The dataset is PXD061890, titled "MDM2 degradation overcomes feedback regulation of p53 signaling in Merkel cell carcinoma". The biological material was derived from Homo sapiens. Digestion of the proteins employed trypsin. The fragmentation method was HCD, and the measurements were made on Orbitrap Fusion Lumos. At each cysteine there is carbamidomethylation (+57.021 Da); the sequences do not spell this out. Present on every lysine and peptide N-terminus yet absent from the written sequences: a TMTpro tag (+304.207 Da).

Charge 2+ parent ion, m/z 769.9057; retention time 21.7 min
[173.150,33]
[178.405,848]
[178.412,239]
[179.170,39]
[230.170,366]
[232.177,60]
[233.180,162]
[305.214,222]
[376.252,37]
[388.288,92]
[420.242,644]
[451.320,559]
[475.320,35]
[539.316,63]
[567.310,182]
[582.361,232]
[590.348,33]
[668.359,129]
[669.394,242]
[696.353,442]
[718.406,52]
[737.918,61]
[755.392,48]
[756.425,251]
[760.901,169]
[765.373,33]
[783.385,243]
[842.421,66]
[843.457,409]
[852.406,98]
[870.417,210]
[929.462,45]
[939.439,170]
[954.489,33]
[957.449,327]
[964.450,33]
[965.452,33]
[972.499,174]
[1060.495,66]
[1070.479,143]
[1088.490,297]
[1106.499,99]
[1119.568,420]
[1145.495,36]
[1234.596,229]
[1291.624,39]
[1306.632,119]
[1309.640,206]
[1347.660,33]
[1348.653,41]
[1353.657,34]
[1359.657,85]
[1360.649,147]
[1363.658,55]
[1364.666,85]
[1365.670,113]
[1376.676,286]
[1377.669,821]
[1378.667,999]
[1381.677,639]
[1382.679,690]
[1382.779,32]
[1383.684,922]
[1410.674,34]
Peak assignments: 451.32 (y1), 582.36 (y2), 669.39 (y3), 756.43 (y4), 843.46 (y5), 972.50 (y6), 1119.57 (y7), 420.24 (b1), 567.31 (b2), 696.35 (b3), 783.39 (b4), 870.42 (b5), 957.45 (b6), 1088.49 (b7), 954.49 (y6-H2O), 765.37 (b4-H2O), 852.41 (b5-H2O), 939.44 (b6-H2O), 1070.48 (b7-H2O), 539.32 (a2), 668.36 (a3), 755.39 (a4), 842.42 (a5), 1060.50 (a7), 760.90 (precursor-H2O++), 305.21 (cleaved tag)
Putative IDs:
  DFESSSMK (prob. 0.99)
Modified residues: only the fixed ones; Elemental formula: C54[13C]14H109N11[15N]4O22S; Bonds covered: 7 of 7; Measured neutral mass: 1537.797 Da; Order taken from the database: none